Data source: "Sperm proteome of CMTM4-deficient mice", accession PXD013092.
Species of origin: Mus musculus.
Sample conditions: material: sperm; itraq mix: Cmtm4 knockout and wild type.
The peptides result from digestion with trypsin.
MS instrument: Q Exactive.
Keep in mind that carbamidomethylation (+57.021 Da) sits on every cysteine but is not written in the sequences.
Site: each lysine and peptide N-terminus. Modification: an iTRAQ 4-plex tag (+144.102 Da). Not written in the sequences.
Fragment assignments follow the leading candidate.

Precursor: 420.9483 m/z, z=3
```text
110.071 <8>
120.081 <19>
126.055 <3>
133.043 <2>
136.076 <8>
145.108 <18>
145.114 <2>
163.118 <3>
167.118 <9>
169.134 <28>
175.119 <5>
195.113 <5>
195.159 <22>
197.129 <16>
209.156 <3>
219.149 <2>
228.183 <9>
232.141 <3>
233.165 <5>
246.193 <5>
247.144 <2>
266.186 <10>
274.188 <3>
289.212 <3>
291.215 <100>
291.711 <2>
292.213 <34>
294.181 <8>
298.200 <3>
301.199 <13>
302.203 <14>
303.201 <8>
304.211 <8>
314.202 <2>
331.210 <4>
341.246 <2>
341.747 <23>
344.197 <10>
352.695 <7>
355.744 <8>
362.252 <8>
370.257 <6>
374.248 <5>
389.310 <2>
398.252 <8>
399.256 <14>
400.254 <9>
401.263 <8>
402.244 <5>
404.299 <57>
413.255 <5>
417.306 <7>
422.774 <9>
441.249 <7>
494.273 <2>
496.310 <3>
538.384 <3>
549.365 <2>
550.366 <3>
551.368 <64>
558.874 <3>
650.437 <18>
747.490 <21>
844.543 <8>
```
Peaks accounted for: y1 (291.215) | y2 (404.299) | y3 (551.368) | y4 (650.437) | y5 (747.490) | y5(2+) (374.248) | y6 (844.543) | y6(2+) (422.774) | b1 (417.306) | b1(2+) (209.156) | b4(2+) (355.744) | y1-NH3 (274.188) | a1 (389.310) | internal PP-CO (167.118) | internal PV-CO (169.134) | internal PP (195.113) | internal PV (197.129) | internal VF-CO (219.149) | internal VF (247.144) | internal PPV (294.181) | internal PVF (344.197) | internal PPVF (441.249) | immonium F (120.081) | tag ion (145.108)
Peptide matches:
#1 KPPVFLK, high, 90%
Modified residues: only the fixed ones; Molecular formula: C54[13C]9H105N12[15N]3O11; Calculated mass: 1259.8331 Da; Backbone bonds with an ion: 6 of 6; Source protein: Oxaloacetate tautomerase Fahd2a, mitochondrial (Fahd2a, Q3TC72); Residues: 287-293; Precursor neutral mass: 1259.823 Da; Order not fixed by the main ion series: none